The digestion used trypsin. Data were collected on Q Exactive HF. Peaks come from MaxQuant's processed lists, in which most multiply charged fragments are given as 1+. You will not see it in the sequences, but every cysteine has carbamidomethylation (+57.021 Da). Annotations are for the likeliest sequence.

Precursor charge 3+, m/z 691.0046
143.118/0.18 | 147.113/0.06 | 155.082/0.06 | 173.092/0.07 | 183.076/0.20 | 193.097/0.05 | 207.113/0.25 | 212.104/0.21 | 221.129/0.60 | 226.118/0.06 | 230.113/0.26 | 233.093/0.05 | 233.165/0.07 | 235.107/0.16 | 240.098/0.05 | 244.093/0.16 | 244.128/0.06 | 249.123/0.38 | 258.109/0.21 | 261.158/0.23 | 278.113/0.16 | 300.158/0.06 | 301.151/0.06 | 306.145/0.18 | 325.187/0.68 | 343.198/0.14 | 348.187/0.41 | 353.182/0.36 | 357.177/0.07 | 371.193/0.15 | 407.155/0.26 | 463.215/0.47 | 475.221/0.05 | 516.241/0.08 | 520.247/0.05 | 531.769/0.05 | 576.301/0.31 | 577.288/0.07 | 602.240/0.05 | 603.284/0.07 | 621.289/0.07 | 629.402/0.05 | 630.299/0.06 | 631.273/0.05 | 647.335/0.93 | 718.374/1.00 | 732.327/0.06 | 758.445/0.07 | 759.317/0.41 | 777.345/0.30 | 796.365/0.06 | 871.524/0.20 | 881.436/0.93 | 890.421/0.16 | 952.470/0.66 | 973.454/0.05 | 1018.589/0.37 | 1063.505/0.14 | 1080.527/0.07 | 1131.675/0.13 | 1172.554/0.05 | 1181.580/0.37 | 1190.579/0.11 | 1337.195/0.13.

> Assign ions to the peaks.
147.113 = y1, 173.092 = a2, 183.076 = b2-18, 207.113 = internal AY-28, 230.113 = a3, 235.107 = internal AY, 240.098 = b3-18, 244.093 = internal NE, 244.128 = y2-17, 258.109 = b3, 261.158 = y2, 278.113 = internal YN, 300.158 = internal ALD, 301.151 = internal TQA, 306.145 = internal AYA, 343.198 = a4, 348.187 = y3, 353.182 = b4-18, 357.177 = internal NEI, 371.193 = b4, 407.155 = internal YNE, 463.215 = y4, 516.241 = b5-18, 531.769 = y10-18^2+, 576.301 = y5, 630.299 = b6-18, 631.273 = b6-17, 647.335 = y6, 718.374 = y7, 759.317 = b7-18, 777.345 = b7, 881.436 = y8, 890.421 = b8, 952.470 = y9, 973.454 = b9-18, 1063.505 = y10-17, 1080.527 = y10, 1172.554 = b11-18, 1181.580 = y11, 1190.579 = b11

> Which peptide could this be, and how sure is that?
EAGIYNEITQAYAALDSNK (high)

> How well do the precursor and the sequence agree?
Taking 691.0041 as the calculated m/z, the error equals +0.7 ppm.

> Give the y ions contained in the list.
y1, y2, y3, y4, y5, y6, y7, y8, y9, y10 and y11.

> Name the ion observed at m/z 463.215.
At m/z 463.215 the ion is y4, which denotes the last 4 residues (DSNK), charge 1+.

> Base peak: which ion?
m/z 718.374 is labelled y7, which refers to the last 7 residues (AALDSNK), charge 1+.